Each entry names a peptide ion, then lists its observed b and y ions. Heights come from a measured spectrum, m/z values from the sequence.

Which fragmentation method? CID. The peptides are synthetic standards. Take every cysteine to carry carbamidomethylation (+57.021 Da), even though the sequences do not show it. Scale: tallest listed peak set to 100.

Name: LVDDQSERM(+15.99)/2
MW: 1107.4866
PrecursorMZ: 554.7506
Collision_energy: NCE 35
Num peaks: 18
166.053 1 y1
213.160 16 b2
322.154 7 y2
328.187 6 b3
443.214 7 b4
448.674 8 y7++
451.197 9 y3
472.228 7 b8++
498.209 7 y8++
538.229 19 y4
571.272 5 b5
658.304 6 b6
666.288 13 y5
781.315 15 y6
787.347 3 b7
896.341 100 y7
943.448 13 b8
995.410 2 y8

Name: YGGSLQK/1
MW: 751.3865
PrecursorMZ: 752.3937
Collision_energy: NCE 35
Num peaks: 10
221.092 3 b2
275.171 41 y2
278.114 5 b3
365.146 17 b4
388.255 33 y3
475.287 22 y4
478.230 58 b5
532.309 51 y5
589.330 53 y6
606.288 100 b6

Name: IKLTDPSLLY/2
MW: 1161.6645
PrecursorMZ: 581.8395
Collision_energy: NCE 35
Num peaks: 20
182.081 22 y1
242.186 6 b2
295.165 23 y2
355.270 3 b3
408.249 1 y3
434.761 19 b8++
456.318 14 b4
491.303 100 b9++
495.281 1 y4
525.297 2 y9++
571.345 46 b5
592.334 33 y5
668.398 2 b6
707.361 16 y6
755.430 5 b7
808.409 4 y7
868.514 69 b8
921.493 14 y8
981.598 85 b9
1049.588 3 y9

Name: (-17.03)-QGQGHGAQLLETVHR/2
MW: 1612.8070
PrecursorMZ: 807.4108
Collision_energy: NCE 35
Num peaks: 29
297.119 2 b3
312.178 11 y2
354.141 1 b4
411.246 8 y3
487.246 1 b10++
491.200 38 b5
512.294 36 y4
548.221 29 b6
562.315 3 y10++
602.291 2 b12++
619.258 24 b7
630.844 27 y11++
641.337 52 y5
659.355 14 y12++
720.355 2 b14++
723.384 1 y13++
747.317 39 b8
754.421 47 y6
860.401 31 b9
867.505 36 y7
973.485 27 b10
995.563 33 y8
1066.600 28 y9
1102.528 30 b11
1123.622 100 y10
1203.575 6 b12
1260.681 2 y11
1302.644 7 b13
1439.703 17 b14

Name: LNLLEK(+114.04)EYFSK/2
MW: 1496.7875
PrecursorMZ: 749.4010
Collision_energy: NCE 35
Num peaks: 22
228.134 20 b2
234.145 12 y2
341.218 45 b3
381.213 29 y3
454.302 12 b4
522.753 5 y7++
544.277 45 y4
579.295 13 y8++
583.345 15 b5
635.838 71 y9++
673.319 43 y5
676.348 3 b10++
692.859 90 y10++
825.483 19 b6
915.457 70 y6
954.525 20 b7
1044.500 100 y7
1117.589 25 b8
1157.584 69 y8
1264.657 29 b9
1270.668 27 y9
1351.689 13 b10

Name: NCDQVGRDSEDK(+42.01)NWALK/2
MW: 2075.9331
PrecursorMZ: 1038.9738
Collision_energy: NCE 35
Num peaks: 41
331.234 7 y3
390.108 2 b3
473.196 1 b8++
517.313 19 y4
518.166 6 b4
523.269 2 y8++
581.233 1 b10++
617.235 4 b5
624.299 2 y10++
631.356 11 y5
638.747 4 b11++
674.256 3 b6
702.349 2 y11++
723.799 3 b12++
730.860 2 y12++
780.821 19 b13++
801.462 92 y6
830.357 14 b7
844.424 94 y14++
873.860 18 b14++
901.937 37 y15++
909.379 26 b15++
916.489 26 y7
945.384 44 b8
965.921 20 b16++
981.952 7 y16++
1032.416 5 b9
1045.531 2 y8
1132.563 38 y9
1161.459 28 b10
1247.590 9 y10
1276.486 100 b11
1403.691 3 y11
1446.591 25 b12
1460.713 9 y12
1559.781 2 y13
1560.634 22 b13
1746.714 13 b14
1802.867 1 y15
1817.751 11 b15
1930.835 5 b16